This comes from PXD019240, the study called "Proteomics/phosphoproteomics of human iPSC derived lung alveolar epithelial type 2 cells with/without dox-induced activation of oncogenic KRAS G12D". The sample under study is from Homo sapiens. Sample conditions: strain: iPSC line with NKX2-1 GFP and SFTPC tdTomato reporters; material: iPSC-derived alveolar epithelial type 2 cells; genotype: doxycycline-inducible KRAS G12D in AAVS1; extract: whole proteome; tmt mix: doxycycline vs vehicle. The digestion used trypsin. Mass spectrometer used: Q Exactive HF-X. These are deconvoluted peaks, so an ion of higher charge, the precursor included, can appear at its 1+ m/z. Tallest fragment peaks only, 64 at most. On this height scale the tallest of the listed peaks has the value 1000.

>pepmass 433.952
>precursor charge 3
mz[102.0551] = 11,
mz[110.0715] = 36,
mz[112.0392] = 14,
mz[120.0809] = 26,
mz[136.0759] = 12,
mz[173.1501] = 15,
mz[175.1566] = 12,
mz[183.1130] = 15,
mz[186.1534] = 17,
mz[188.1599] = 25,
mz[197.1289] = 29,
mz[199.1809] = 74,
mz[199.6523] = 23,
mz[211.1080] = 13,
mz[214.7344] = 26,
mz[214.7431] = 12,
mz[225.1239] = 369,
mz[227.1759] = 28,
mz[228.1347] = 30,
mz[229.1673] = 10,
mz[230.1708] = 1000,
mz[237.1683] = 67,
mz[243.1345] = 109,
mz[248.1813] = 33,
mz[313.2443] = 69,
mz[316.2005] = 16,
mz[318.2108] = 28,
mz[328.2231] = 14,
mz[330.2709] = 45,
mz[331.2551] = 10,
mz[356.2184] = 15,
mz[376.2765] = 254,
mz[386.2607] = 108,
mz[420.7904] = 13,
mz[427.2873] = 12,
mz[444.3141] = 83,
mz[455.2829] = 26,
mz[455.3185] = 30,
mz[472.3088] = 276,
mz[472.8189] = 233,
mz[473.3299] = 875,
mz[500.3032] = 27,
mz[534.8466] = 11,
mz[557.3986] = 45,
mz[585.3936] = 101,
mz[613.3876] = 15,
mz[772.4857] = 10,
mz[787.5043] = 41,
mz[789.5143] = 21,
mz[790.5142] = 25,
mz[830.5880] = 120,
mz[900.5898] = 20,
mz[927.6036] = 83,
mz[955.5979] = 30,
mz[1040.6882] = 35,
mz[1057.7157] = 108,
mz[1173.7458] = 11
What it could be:
- [+42.0106]-SLLNK[+229.1629]PK[+229.1629] (0.99)
PTMs: acetylation on the N-terminus, a TMT 6/10/11-plex tag on K5 and a TMT 6/10/11-plex tag on K7
Elemental formula: C54[13C]8H108N12[15N]2O15
Monoisotopic mass: 1298.8328 Da
Species: Homo sapiens
Interpreted peaks: 376.2765: y1 | 473.3299: y2 | 237.1683: y2(2+) | 830.5880: y3 | 472.8189: y4(2+) | 1057.7157: y5 | 243.1345: b2 | 356.2184: b3 | 455.3185: y2-H2O | 927.6036: y4-NH3 | 1040.6882: y5-NH3 | 225.1239: b2-H2O | 102.0551: a1 | 328.2231: a3 | 199.1809: int. LL-CO | 227.1759: int. LL | 228.1347: int. LN | 444.3141: int. NK[+229.1629]-CO | 472.3088: int. NK[+229.1629] | 585.3936: int. LNK[+229.1629] | 230.1708: cleaved tag